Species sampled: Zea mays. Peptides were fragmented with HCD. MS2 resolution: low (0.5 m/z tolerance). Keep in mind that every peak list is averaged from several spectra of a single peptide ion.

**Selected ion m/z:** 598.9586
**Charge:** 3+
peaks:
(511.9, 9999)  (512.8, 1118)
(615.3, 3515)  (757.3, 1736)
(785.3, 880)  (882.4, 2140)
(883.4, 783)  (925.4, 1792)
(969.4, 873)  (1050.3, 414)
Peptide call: IM[+15.9949]NM[+15.9949]VEDDSLVSGKPK (prob. 60%)
Peak labels:
| m/z | ion |
|---|---|
| 615.3 | y6 |
| 1050.3 | b9-NH3 |